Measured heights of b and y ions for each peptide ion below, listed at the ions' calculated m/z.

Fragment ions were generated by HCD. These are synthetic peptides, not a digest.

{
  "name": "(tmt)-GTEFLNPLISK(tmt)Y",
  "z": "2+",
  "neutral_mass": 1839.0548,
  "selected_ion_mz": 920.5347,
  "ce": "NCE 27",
  "mz": [287.192,388.239,517.282,539.339,626.371,664.350,777.434,829.998,852.539,891.477,949.592,988.530,1063.635,1101.614,1176.719,1214.698,1301.730,1323.787,1452.830,1553.878],
  "rel": [6,7,29,14,53,28,47,65,6,100,99,8,38,20,18,36,5,18,7,5],
  "ion": ["b1","b2","b3","y2","y3","b4","b5","b11(2+)","y5","b6","y6","b7","y7","b8","y8","b9","b10","y9","y10","y11"]
}

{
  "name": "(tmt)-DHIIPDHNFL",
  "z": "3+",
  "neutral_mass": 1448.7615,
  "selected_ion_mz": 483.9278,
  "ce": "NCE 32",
  "mz": [132.102,241.632,279.170,298.174,345.197,354.716,371.680,460.756,482.256,529.285,530.272,586.307,595.340,645.299,708.424,742.352,855.436,920.504],
  "rel": [4,15,4,20,9,7,3,3,100,8,6,5,38,1,12,20,3,4],
  "ion": ["y1","b2(2+)","y2","b3(2+)","b1","b4(2+)","y6(2+)","b6(2+)","b2","b7(2+)","y4","b8(2+)","b3","y5","b4","y6","y7","b6"]
}

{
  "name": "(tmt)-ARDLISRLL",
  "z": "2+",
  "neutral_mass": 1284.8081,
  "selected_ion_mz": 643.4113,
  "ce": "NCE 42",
  "mz": [132.102,245.186,301.207,343.213,399.755,401.287,443.271,457.308,488.319,493.311,521.322,572.335,577.864,601.403,685.419,714.487,798.503,829.514,885.536],
  "rel": [18,34,25,19,15,16,19,31,28,6,100,53,31,38,13,88,15,32,24],
  "ion": ["y1","y2","b1","b4(2+)","b5(2+)","y3","b6(2+)","b2","y4","y8(2+)","b7(2+)","b3","b8(2+)","y5","b4","y6","b5","y7","b6"]
}

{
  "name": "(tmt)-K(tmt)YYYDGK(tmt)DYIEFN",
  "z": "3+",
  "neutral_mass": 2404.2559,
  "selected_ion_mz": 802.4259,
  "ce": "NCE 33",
  "mz": [133.061,280.129,294.218,375.749,409.172,457.281,538.813,587.428,596.326,624.837,750.491,860.979,913.555,942.511,999.053,1063.574,1137.109,1191.645,1214.625,1329.652],
  "rel": [39,28,15,20,3,33,15,10,100,3,3,31,3,18,16,26,2,7,10,2],
  "ion": ["y1","y2","b1(2+)","b2(2+)","y3","b3(2+)","b4(2+)","b1","b5(2+)","b6(2+)","b2","b8(2+)","b3","b9(2+)","b10(2+)","b11(2+)","b12(2+)","b5","y8","y9"]
}

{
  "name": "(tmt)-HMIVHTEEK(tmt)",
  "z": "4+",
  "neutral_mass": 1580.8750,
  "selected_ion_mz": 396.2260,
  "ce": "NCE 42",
  "mz": [184.118,306.180,367.229,376.276,436.737,498.270,505.318,611.354,634.361,710.422,735.409],
  "rel": [21,10,100,78,7,61,43,39,20,20,27],
  "ion": ["b1(2+)","b3(2+)","b1","y1","y5(2+)","b2","y2","b3","y3","b4","y4"]
}

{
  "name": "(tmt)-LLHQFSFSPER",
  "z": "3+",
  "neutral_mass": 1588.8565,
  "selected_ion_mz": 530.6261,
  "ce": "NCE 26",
  "mz": [175.119,297.202,343.254,361.232,401.214,434.766,456.338,478.282,488.246,499.241,551.816,567.770,593.397,595.332,635.315,708.380,721.456,722.347,869.415,997.474],
  "rel": [11,16,4,100,13,29,25,15,22,5,2,3,62,5,24,4,4,60,58,9],
  "ion": ["y1","b3(2+)","b1","b4(2+)","y3","b5(2+)","b2","b6(2+)","y4","y8(2+)","b7(2+)","y9(2+)","b3","b8(2+)","y5","b10(2+)","b4","y6","y7","y8"]
}

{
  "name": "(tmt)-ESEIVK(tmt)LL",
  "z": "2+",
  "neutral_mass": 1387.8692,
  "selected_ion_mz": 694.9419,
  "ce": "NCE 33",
  "mz": [245.186,359.213,446.245,572.853,575.287,602.444,629.395,688.371,701.512,787.440,814.596,943.639,1030.671],
  "rel": [9,46,14,100,34,26,100,26,32,33,22,11,27],
  "ion": ["y2","b1","b2","b6(2+)","b3","y3","b7(2+)","b4","y4","b5","y5","y6","y7"]
}

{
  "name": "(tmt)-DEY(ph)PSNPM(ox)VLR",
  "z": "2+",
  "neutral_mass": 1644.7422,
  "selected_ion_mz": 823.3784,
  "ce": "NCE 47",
  "mz": [175.119,288.203,345.197,387.271,474.240,717.269,814.322,901.354,1015.397],
  "rel": [93,21,100,19,92,66,4,3,18],
  "ion": ["y1","y2","b1","y3","b2","b3","b4","b5","b6"]
}

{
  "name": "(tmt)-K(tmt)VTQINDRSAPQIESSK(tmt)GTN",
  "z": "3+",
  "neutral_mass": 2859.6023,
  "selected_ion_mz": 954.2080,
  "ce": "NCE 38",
  "mz": [133.061,458.305,514.847,571.869,587.428,629.382,645.349,648.388,707.433,735.420,750.949,786.467,787.544,802.434,822.452,899.023,951.494,955.565,973.511,1020.086,1028.687,1063.602,1064.578,1088.064,1137.598,1142.730,1257.757,1289.690,1447.759],
  "rel": [14,21,7,14,100,50,14,14,50,21,14,29,14,100,50,29,36,7,7,36,14,7,21,14,21,14,64,36,14],
  "ion": ["y1","b4(2+)","b5(2+)","b6(2+)","b1","b7(2+)","y10(2+)","y4","b8(2+)","y5","b9(2+)","b10(2+)","b3","y13(2+)","y6","b12(2+)","y7","b13(2+)","y16(2+)","b14(2+)","b5","b15(2+)","y8","y18(2+)","y19(2+)","b6","b7","y10","y12"]
}

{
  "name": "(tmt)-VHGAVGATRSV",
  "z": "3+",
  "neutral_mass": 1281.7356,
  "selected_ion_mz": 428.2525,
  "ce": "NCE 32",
  "mz": [233.652,262.163,297.682,329.239,345.201,347.216,361.219,375.727,462.267,466.298,477.759,523.319,533.304,590.326,594.356,689.394,760.431,817.453],
  "rel": [51,93,57,15,1,4,2,4,9,9,1,16,11,100,28,29,7,6],
  "ion": ["b2(2+)","b3(2+)","b4(2+)","b1","y7(2+)","b5(2+)","y3","b6(2+)","y4","b2","y10(2+)","b3","y5","y6","b4","y7","y8","y9"]
}

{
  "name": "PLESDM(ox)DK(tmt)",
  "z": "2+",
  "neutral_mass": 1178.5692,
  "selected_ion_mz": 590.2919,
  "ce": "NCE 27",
  "mz": [211.144,340.187,376.276,377.186,420.702,427.219,485.223,491.303,541.766,542.246,638.338,753.365,804.308,840.397,969.440],
  "rel": [87,76,44,8,8,15,26,32,26,48,41,28,9,79,100],
  "ion": ["b2","b3","y1","y4(2+)","y5(2+)","b4","y6(2+)","y2","y7(2+)","b5","y3","y4","b7","y5","y6"]
}

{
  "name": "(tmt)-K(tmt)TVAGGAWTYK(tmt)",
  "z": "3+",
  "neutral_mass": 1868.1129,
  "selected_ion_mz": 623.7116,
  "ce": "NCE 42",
  "mz": [270.173,294.218,344.742,376.276,394.276,429.794,458.305,486.816,522.334,539.339,587.428,615.374,640.387,665.898,688.476,787.544,826.466,897.503,915.603,954.525,972.624,1011.546,1043.661,1082.583,1181.652,1229.741,1282.699],
  "rel": [2,13,54,98,50,28,33,100,67,85,23,15,83,10,16,13,21,5,10,6,22,14,23,12,3,4,5],
  "ion": ["y2(2+)","b1(2+)","b2(2+)","y1","b3(2+)","b4(2+)","b5(2+)","b6(2+)","b7(2+)","y2","b1","b8(2+)","y3","b9(2+)","b2","b3","y4","y5","b5","y6","b6","y7","b7","y8","y9","b8","y10"]
}